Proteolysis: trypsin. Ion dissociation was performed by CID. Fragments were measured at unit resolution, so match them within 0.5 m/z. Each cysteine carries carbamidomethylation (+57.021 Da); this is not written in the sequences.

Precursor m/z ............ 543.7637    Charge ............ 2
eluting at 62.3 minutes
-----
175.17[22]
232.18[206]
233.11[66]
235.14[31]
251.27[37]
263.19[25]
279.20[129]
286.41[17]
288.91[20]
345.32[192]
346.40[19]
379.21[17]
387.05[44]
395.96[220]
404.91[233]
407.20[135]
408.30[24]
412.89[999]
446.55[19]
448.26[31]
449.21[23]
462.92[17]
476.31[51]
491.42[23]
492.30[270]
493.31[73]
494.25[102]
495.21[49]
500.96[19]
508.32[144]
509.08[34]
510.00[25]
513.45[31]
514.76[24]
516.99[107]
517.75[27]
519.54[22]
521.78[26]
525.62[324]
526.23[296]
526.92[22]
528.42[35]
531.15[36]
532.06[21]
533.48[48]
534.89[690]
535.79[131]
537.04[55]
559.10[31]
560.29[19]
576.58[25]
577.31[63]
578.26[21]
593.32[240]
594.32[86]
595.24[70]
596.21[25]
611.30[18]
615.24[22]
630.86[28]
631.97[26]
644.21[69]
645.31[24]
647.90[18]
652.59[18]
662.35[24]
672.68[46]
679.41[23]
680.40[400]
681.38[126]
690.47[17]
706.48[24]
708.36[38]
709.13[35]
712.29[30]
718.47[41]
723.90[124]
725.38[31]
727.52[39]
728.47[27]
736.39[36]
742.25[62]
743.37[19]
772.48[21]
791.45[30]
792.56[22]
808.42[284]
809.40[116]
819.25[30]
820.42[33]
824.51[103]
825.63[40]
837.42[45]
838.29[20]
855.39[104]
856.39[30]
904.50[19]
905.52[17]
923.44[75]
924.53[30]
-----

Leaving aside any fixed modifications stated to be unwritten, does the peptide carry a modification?
No, none.

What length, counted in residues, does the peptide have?
It contains 9 residues.

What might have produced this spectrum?
YDQSTFIGR
Assignment confidence: 99%
Close rivals: -

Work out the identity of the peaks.
175.17 → y1
232.18 → y2
345.32 → y3
492.30 → y4
593.32 → y5
680.40 → y6
808.42 → y7
404.91 → y7 2+
923.44 → y8
279.20 → b2
407.20 → b3
494.25 → b4
742.25 → b6
855.39 → b7
662.35 → y6-H2O
791.45 → y7-NH3
395.96 → y7-H2O 2+
577.31 → b5-H2O
725.38 → b6-NH3
837.42 → b7-H2O
379.21 → a3
534.89 → parent-H2O 2+
408.30 → b3 M+1
493.31 → y4 M+1
594.32 → y5 M+1
681.38 → y6 M+1
743.37 → b6 M+1
809.40 → y7 M+1
856.39 → b7 M+1
924.53 → y8 M+1

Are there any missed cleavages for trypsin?
None present.